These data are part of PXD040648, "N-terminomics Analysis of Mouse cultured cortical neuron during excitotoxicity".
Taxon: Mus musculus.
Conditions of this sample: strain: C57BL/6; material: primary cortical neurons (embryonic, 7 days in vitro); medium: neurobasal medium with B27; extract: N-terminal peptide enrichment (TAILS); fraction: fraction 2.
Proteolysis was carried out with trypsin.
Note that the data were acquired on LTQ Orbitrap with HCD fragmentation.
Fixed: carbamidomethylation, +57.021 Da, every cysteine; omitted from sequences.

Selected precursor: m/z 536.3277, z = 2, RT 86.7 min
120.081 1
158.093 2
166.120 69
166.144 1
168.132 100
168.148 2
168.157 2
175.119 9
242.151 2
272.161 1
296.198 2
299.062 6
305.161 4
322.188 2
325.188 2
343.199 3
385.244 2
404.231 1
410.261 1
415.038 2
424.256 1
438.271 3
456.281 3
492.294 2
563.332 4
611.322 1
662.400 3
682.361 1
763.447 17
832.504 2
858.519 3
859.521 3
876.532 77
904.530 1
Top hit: [Dimethyl:2H(4)]-YLTVAAVFR, fairly high, 90%
Chemical formula: C52H78[2H]4N12O12
Matched intensity: 71%
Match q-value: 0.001
Ions assigned:
120.081 1 Imm-F
158.093 2 y1-NH3
166.120 69 ?
166.144 1 ?
168.132 100 a1
168.148 2 ?
168.157 2 ?
175.119 9 y1
242.151 2 internal VAA
272.161 1 internal TVA
296.198 2 ?
299.062 6 ?
305.161 4 y2-NH3
322.188 2 y2
325.188 2 ?
343.199 3 internal TVAA
385.244 2 internal LTVA
404.231 1 y3-NH3
410.261 1 b3
415.038 2 ?
424.256 1 ?
438.271 3 ?
456.281 3 ?
492.294 2 y4
563.332 4 y5
611.322 1 ?
662.400 3 y6
682.361 1 ?
763.447 17 y7
832.504 2 ?
858.519 3 y8-H2O
859.521 3 y8-H2O+i
876.532 77 y8
904.530 1 ?